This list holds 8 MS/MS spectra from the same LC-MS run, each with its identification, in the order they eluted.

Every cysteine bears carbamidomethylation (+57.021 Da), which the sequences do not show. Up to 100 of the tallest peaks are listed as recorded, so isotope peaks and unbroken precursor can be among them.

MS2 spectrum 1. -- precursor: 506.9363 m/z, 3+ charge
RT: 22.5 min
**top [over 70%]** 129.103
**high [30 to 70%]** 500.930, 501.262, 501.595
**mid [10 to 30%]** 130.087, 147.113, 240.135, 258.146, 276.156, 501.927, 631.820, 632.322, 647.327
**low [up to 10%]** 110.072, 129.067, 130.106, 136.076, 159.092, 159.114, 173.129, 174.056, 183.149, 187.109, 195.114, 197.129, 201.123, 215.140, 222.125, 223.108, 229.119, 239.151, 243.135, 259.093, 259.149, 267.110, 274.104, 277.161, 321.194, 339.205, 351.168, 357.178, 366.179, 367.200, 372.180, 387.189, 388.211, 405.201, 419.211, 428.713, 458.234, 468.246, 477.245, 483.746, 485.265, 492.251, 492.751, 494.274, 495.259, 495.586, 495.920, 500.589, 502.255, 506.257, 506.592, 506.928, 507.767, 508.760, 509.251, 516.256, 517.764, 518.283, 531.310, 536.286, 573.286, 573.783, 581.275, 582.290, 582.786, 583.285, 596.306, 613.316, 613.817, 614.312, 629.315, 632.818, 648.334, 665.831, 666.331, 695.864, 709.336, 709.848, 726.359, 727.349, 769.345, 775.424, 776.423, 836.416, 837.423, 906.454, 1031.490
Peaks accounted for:
| m/z | ion |
|---|---|
| 129.103 | y1-H2O+ |
| 130.087 | y1-NH3+ |
| 130.106 | y1-H2O+ isotope |
| 147.113 | y1+ |
| 201.123 | int(VE-CO) |
| 229.119 | int(VE) |
| 239.151 | b2-H2O+ |
| 240.135 | b2-NH3+ |
| 243.135 | b4++ |
| 258.146 | y2-H2O+ |
| 259.093 | int(EE) |
| 259.149 | y2-H2O+ isotope |
| 276.156 | y2+ |
| 277.161 | y2+ isotope |
| 339.205 | b3-NH3+ |
| 357.178 | int(VEQ) |
| 372.180 | int(EIE) |
| 387.189 | y3-H2O+ |
| 388.211 | y6++ |
| 405.201 | y3+ |
| 468.246 | b4-NH3+ |
| 485.265 | b4+ |
| 492.251 | b8-H2O++ |
| 492.751 | b8-NH3++ |
| 500.930 | prec-H2O+++ |
| 501.262 | b8++ |
| 508.760 | y8-H2O++ |
| 509.251 | y8-NH3++ |
| 517.764 | y8++ |
| 518.283 | y4+ |
| 573.286 | y9-H2O++ |
| 573.783 | y9-H2O++ isotope |
| 582.290 | y9++ |
| 582.786 | y9++ isotope |
| 583.285 | y9++ 2nd isotope |
| 596.306 | b5-NH3+ |
| 613.316 | b10-H2O++ |
| 613.817 | b10-H2O++ isotope |
| 629.315 | y5-H2O+ |
| 631.820 | y10++ |
| 632.322 | y10++ isotope |
| 632.818 | y10++ 2nd isotope |
| 647.327 | y5+ |
| 648.334 | y5+ isotope |
| 695.864 | y11++ |
| 726.359 | b6-H2O+ |
| 727.349 | b6-NH3+ |
| 775.424 | y6+ |
| 776.423 | y6+ isotope |
| 906.454 | y7+ |
Matches: {"QKVEQMKEIEEK": 0.99}
Modifications: none; Species: Nematostella vectensis; Order taken from the database: none

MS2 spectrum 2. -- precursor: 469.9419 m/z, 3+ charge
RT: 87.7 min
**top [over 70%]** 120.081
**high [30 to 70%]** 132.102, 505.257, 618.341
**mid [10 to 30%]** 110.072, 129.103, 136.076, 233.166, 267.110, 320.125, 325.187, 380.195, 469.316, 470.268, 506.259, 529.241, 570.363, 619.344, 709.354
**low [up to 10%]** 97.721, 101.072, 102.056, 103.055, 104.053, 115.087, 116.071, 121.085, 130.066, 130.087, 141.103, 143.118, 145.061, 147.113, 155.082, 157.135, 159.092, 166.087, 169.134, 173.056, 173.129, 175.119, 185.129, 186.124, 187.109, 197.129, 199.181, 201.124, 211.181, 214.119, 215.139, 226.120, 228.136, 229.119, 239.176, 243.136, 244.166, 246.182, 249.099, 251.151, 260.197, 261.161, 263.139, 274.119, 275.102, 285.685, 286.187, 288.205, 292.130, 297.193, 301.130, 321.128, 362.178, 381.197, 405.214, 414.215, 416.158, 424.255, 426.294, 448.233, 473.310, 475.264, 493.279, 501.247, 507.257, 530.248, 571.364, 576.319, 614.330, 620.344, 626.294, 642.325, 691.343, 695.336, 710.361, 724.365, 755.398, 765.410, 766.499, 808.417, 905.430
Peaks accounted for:
| m/z | ion |
|---|---|
| 110.072 | immonium H |
| 129.103 | y1-H2O+ |
| 130.087 | y1-NH3+ |
| 136.076 | immonium Y |
| 147.113 | y1+ |
| 173.129 | y3++ |
| 201.124 | a2+ |
| 229.119 | b2+ |
| 246.182 | y2+ |
| 285.685 | y6++ |
| 286.187 | y6++ isotope |
| 473.310 | y5+ |
| 501.247 | a4+ |
| 529.241 | b4+ |
| 530.248 | b4+ isotope |
| 570.363 | y6+ |
| 571.364 | y6+ isotope |
| 614.330 | a5+ |
| 642.325 | b5+ |
Matches: {"IDYHIPVPGAVVK": 0.99}
Modifications: none; Species: Nematostella vectensis; Order taken from the database: I1-D2, Y3-H4, P6-V7, G9-A10

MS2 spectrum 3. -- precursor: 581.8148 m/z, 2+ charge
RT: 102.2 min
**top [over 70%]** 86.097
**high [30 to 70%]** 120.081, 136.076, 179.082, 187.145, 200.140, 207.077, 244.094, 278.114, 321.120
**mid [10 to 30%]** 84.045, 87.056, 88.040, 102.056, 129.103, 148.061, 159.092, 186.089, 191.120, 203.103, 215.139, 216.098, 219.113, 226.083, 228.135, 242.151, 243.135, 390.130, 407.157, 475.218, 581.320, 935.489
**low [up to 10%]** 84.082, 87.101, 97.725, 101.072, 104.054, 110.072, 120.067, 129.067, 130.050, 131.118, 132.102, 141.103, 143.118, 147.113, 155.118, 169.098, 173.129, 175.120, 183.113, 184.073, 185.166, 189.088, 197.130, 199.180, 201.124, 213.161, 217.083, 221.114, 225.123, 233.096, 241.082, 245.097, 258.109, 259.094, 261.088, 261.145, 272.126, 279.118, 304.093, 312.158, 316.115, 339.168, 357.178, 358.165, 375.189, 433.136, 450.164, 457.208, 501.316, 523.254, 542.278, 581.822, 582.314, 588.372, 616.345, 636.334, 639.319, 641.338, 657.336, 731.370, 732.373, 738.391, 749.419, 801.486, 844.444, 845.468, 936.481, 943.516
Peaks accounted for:
| m/z | ion |
|---|---|
| 84.045 | immonium E-H2O |
| 84.082 | immonium K-NH3 |
| 86.097 | immonium L/I |
| 87.056 | a1+ |
| 87.101 | immonium L/I isotope |
| 102.056 | immonium E |
| 104.054 | immonium M |
| 129.103 | y1-H2O+ |
| 147.113 | y1+ |
| 200.140 | a2+ |
| 228.135 | b2+ |
| 523.254 | y5+ |
| 636.334 | y6+ |
| 749.419 | y7+ |
| 935.489 | y9+ |
Matches: {"NIGELISSAMK": 0.95}
Modifications: none; Species: Nematostella vectensis; Order taken from the database: N1-I2, G3-E4, S7-M10

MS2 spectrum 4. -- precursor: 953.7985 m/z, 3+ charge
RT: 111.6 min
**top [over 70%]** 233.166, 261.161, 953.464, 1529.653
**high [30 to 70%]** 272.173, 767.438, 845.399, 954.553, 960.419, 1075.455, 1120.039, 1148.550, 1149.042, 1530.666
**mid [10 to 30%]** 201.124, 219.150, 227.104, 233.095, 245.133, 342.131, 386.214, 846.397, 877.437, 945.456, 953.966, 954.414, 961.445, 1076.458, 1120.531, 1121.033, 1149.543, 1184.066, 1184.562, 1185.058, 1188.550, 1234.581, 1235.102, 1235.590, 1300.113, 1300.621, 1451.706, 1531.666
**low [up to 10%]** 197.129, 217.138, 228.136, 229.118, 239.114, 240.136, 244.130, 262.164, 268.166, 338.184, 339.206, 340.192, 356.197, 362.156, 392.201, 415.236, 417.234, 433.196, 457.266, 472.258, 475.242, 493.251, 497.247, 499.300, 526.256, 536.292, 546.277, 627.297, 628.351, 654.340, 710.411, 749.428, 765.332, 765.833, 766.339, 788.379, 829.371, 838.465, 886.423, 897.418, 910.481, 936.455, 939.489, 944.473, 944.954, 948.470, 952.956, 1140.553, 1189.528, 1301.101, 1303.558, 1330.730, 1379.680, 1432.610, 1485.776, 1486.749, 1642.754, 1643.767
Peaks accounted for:
| m/z | ion |
|---|---|
| 201.124 | int(DI-CO) |
| 227.104 | int(PE) |
| 228.136 | int(IN) |
| 229.118 | int(DI) |
| 233.095 | int(MT) |
| 233.166 | a2+ |
| 261.161 | b2+ |
| 262.164 | b2+ isotope |
| 268.166 | int(GPL) |
| 272.173 | y2+ |
| 339.206 | int(AGPL) |
| 342.131 | int(PED) |
| 386.214 | y3+ |
| 392.201 | b3+ |
| 475.242 | b4-H2O+ |
| 493.251 | b4+ |
| 499.300 | y4+ |
| 546.277 | b5-H2O+ |
| 628.351 | y5+ |
| 710.411 | int(PLEEKL) |
| 765.332 | y13++ |
| 765.833 | y13++ isotope |
| 766.339 | y13++ 2nd isotope |
| 788.379 | y6+ |
| 845.399 | y7+ |
| 846.397 | y7+ isotope |
| 960.419 | y8+ |
| 1075.455 | y9+ |
| 1076.458 | y9+ isotope |
| 1120.039 | y19++ |
| 1120.531 | y19++ isotope |
| 1121.033 | y19++ 2nd isotope |
| 1148.550 | y20++ |
| 1149.042 | y20++ isotope |
| 1149.543 | y20++ 2nd isotope |
| 1184.066 | y21++ |
| 1184.562 | y21++ isotope |
| 1185.058 | y21++ 2nd isotope |
| 1188.550 | y10+ |
| 1234.581 | y22++ |
| 1300.113 | y23++ |
| 1300.621 | y23++ isotope |
| 1303.558 | y11+ |
| 1330.730 | b12+ |
| 1432.610 | y12+ |
| 1529.653 | y13+ |
| 1530.666 | y13+ isotope |
| 1531.666 | y13+ 2nd isotope |
| 1642.754 | y14+ |
| 1643.767 | y14+ isotope |
Matches: {"LFMTAGPLEEKLPEDIDDGCEINPR": 0.99}
Modifications: only the fixed ones; Order taken from the database: L1-F2, P7-K11, P24-R25

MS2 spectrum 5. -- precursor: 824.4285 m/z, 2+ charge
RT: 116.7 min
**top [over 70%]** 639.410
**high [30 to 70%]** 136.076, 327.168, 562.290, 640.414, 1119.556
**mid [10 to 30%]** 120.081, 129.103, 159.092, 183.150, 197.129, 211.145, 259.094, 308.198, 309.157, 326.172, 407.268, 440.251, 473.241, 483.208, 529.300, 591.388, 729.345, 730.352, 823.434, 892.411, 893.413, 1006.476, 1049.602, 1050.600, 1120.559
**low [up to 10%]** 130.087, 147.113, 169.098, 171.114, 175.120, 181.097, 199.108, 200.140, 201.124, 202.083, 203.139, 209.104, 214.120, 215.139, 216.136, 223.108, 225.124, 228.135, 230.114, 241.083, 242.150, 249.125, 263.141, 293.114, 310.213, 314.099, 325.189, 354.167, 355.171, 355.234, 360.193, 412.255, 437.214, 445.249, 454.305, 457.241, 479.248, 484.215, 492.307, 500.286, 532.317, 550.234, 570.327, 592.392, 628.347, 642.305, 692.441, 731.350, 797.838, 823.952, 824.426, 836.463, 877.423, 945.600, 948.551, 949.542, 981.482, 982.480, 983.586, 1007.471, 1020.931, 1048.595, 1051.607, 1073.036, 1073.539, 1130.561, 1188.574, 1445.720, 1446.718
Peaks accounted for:
| m/z | ion |
|---|---|
| 120.081 | immonium F |
| 203.139 | y2+ |
| 457.241 | b4+ |
| 529.300 | y5+ |
| 570.327 | b5+ |
| 824.426 | prec++ |
| 877.423 | b7+ |
| 1006.476 | b8+ |
| 1007.471 | b8+ isotope |
| 1119.556 | b9+ |
| 1120.559 | b9+ isotope |
| 1445.720 | b12+ |
| 1446.718 | b12+ isotope |
Matches: {"NKDVLCFEIPTQIA": 0.90}
Modifications: only the fixed ones; Order taken from the database: N1-V4, C6-F7, P10-Q12, I13-A14

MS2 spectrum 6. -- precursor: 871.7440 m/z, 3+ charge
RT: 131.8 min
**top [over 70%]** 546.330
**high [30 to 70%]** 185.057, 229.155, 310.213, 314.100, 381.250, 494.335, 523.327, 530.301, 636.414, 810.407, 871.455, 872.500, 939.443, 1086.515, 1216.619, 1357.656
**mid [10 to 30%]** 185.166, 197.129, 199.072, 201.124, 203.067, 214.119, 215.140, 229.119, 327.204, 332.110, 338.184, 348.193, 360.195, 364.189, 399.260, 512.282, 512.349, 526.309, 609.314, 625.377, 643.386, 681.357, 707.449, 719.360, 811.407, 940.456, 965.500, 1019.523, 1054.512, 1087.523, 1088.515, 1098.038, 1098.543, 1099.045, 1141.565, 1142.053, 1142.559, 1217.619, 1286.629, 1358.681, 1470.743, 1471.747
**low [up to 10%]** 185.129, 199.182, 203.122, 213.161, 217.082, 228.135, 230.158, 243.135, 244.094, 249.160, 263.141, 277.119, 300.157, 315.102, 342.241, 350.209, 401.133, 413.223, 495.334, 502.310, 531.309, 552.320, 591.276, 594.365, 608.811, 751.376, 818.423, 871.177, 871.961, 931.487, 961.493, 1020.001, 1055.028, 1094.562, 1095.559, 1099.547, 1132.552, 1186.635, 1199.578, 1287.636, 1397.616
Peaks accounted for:
| m/z | ion |
|---|---|
| 185.057 | b2-H2O+ |
| 203.067 | b2+ |
| 300.157 | int(ADL) |
| 314.100 | b3-H2O+ |
| 315.102 | b3-H2O+ isotope |
| 332.110 | b3+ |
| 338.184 | y2+ |
| 348.193 | int(SLF) |
| 401.133 | b4-H2O+ |
| 552.320 | y4+ |
| 681.357 | y5+ |
| 810.407 | y6+ |
| 811.407 | y6+ isotope |
| 939.443 | y7+ |
| 961.493 | y16++ |
| 1054.512 | y18++ |
| 1086.515 | y8+ |
| 1087.523 | y8+ isotope |
| 1098.038 | y19++ |
| 1098.543 | y19++ isotope |
| 1099.045 | y19++ 2nd isotope |
| 1099.547 | y19++ 3rd isotope |
| 1132.552 | y20-H2O++ |
| 1141.565 | y20++ |
| 1199.578 | y9+ |
| 1286.629 | y10+ |
| 1287.636 | y10+ isotope |
| 1357.656 | y11+ |
| 1470.743 | y12+ |
| 1471.747 | y12+ isotope |
Matches: {"DSESSADLSNHLASLFEEETLYR": 0.99}
Modifications: none; Species: Nematostella vectensis; Order taken from the database: D1-S2, A6-D7, L8-H11, T20-L21, Y22-R23

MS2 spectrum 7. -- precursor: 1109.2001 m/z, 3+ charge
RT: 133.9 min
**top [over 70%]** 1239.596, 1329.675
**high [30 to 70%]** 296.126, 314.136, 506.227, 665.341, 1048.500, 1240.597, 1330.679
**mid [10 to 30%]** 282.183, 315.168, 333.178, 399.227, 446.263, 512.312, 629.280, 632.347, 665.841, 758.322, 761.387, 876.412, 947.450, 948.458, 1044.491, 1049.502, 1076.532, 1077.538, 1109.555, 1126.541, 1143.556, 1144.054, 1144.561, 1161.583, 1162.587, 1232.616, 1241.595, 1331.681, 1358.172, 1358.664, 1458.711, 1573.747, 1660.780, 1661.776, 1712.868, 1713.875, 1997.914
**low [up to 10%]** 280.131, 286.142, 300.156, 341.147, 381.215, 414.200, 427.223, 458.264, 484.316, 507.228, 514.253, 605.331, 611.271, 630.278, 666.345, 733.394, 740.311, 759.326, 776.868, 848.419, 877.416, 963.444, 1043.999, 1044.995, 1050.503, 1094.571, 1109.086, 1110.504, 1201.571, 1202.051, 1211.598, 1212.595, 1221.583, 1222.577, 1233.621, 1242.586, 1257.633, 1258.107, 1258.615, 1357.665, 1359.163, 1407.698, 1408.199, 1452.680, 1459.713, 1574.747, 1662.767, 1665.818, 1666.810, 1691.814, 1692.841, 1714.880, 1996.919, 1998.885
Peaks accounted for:
| m/z | ion |
|---|---|
| 282.183 | int(PAL) |
| 296.126 | int(PDT-H2O) |
| 300.156 | int(LEG) |
| 314.136 | int(PDT) |
| 315.168 | y3-H2O+ |
| 333.178 | y3+ |
| 427.223 | int(PDTL) |
| 446.263 | y4+ |
| 458.264 | b4+ |
| 514.253 | int(PDTLS) |
| 605.331 | b5+ |
| 629.280 | int(PDTLSD) |
| 630.278 | int(PDTLSD) isotope |
| 632.347 | y5+ |
| 665.341 | y12++ |
| 665.841 | y12++ isotope |
| 666.345 | y12++ 2nd isotope |
| 733.394 | b6+ |
| 761.387 | y6+ |
| 776.868 | b13++ |
| 848.419 | b7+ |
| 876.412 | y7+ |
| 877.416 | y7+ isotope |
| 947.450 | y8+ |
| 948.458 | y8+ isotope |
| 963.444 | b8+ |
| 1043.999 | y19++ |
| 1048.500 | y9+ |
| 1049.502 | y9+ isotope |
| 1050.503 | y9+ 2nd isotope |
| 1076.532 | b9+ |
| 1077.538 | b9+ isotope |
| 1161.583 | y10+ |
| 1162.587 | y10+ isotope |
| 1211.598 | a10+ |
| 1212.595 | a10+ isotope |
| 1221.583 | b10-H2O+ |
| 1222.577 | b10-H2O+ isotope |
| 1232.616 | y11+ |
| 1233.621 | y11+ isotope |
| 1239.596 | b10+ |
| 1240.597 | b10+ isotope |
| 1241.595 | b10+ 2nd isotope |
| 1329.675 | y12+ |
| 1330.679 | y12+ isotope |
| 1331.681 | y12+ 2nd isotope |
| 1458.711 | y13+ |
| 1459.713 | y13+ isotope |
| 1573.747 | y14+ |
| 1574.747 | y14+ isotope |
| 1660.780 | y15+ |
| 1661.776 | y15+ isotope |
| 1662.767 | y15+ 2nd isotope |
| 1665.818 | b14+ |
| 1666.810 | b14+ isotope |
| 1996.919 | b17+ |
| 1997.914 | b17+ isotope |
Matches: {"KSELFQDDLYPDTLSDEPALTADEWLEGK": 0.99}
Modifications: none; Species: Nematostella vectensis; Order taken from the database: K1-L4, P11-T13, E27-K29

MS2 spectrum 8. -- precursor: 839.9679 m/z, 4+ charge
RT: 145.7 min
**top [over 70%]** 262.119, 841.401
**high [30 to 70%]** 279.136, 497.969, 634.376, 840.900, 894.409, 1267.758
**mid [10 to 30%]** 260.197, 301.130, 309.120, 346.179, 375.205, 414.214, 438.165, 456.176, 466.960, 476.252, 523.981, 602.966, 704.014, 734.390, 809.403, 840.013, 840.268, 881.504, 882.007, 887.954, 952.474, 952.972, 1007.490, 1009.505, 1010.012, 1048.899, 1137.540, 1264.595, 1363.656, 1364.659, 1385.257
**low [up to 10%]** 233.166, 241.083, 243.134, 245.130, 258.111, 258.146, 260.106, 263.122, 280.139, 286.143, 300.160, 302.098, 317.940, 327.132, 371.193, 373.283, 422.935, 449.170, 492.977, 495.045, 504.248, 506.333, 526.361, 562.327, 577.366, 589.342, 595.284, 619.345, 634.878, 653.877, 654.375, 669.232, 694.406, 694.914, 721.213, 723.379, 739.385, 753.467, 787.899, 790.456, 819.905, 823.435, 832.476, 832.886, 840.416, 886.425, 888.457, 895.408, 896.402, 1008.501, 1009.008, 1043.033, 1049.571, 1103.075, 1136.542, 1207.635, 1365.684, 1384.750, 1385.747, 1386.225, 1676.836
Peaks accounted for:
| m/z | ion |
|---|---|
| 260.197 | y2+ |
| 373.283 | y3+ |
| 476.252 | b4+ |
| 504.248 | y8++ |
| 589.342 | b5+ |
| 619.345 | y5+ |
| 734.390 | y6+ |
| 832.476 | b15-NH3++ |
| 894.409 | y7+ |
| 895.408 | y7+ isotope |
| 1007.490 | y8+ |
| 1008.501 | y8+ isotope |
| 1136.542 | y9+ |
| 1137.540 | y9+ isotope |
| 1264.595 | y10+ |
| 1363.656 | y11+ |
| 1364.659 | y11+ isotope |
| 1384.750 | y24++ |
| 1385.257 | y24++ isotope |
| 1385.747 | y24++ 2nd isotope |
| 1676.836 | y14+ |
Matches: {"TLFNIPFTPKVTLAHLTVVQELCDMDLLK": 0.90}
Modifications: only the fixed ones; Species: Nematostella vectensis; Order taken from the database: T1-N4, P6-H15, L16-V18, M25-D26, L28-K29

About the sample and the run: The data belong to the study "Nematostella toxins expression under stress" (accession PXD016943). Source organism: Nematostella vectensis. Three female polyps per tube frozen in liquid nitrogen, lysed in 8 M urea/400 mM ammonium bicarbonate, centrifuged, BCA assay; 10 µg protein analysed by LC-MS/MS on Q Exactive Plus, label-free quantification, technical triplicates. The sample: material: whole polyps (3 females pooled); strain: North Carolina population; treatment: control (20 °C, normal conditions). Digestion was done with trypsin. Fragmentation was done with HCD.